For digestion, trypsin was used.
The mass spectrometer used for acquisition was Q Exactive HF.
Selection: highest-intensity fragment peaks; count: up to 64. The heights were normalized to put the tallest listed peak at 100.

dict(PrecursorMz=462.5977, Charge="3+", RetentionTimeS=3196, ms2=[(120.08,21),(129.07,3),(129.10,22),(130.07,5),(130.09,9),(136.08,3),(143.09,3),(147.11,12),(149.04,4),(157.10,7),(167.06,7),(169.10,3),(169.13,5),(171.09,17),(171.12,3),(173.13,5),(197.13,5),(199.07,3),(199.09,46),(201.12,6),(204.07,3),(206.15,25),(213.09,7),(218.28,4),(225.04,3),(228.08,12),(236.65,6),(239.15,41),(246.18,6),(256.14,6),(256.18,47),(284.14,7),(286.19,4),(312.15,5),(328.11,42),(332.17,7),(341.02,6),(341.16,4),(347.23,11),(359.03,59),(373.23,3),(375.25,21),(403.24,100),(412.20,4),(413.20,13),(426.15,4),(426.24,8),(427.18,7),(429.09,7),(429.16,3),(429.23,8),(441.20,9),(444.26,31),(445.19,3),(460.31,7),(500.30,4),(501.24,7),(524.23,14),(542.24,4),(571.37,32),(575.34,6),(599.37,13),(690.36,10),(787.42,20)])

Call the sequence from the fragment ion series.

Converting the precursor at m/z 462.5977 (3+) to neutral mass gives 1384.771 Da.

With water plus a proton (19.018) as the starting point, the y ladder from the C-terminus reads:
y1 147.11: +128.09 = K
y2 246.18: +99.07 = V
y3 347.23: +101.05 = T
y4 460.31: +113.08 = L/I
y5 575.34: +115.03 = D
y6 690.36: +115.02 = D
y7 787.42: +97.06 = P
Going from the last y ion to the whole peptide (MH+): 598.36 = a gap, not read here

The b ladder begins at 1.007 (a proton) and is read from the N-terminus:
b2 256.18: +255.17 = a gap that could be R + V
b3 403.24: +147.06 = F
b4 500.30: +97.06 = P
b5 599.37: +99.07 = V

Result: [255.17]FPVPDDLTVK, incomplete where a mass is shown. Read L as L or I.

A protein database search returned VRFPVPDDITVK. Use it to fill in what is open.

VR accounts for the 255.17 gap (calc. 255.170).
Calculated mass 1384.771 Da; observed 1384.771 Da.

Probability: 0.99
Fragment ions: b3 = 403.24, b2 = 256.18, internal PDD = 328.11, b2-NH3 = 239.15, a5 = 571.37, y1-H2O = 129.10, a3 = 375.25, b2-NH3^2+ = 120.08, y7 = 787.42, internal PVPDD = 524.23, b5 = 599.37, y1 = 147.11, y3 = 347.23, y6 = 690.36, internal PDDI = 441.20, y1-NH3 = 130.09, internal VPDD = 427.18, y4 = 460.31, y5 = 575.34, y2 = 246.18, internal VPD = 312.15, internal PDDIT = 542.24, b4 = 500.30, internal DDIT = 445.19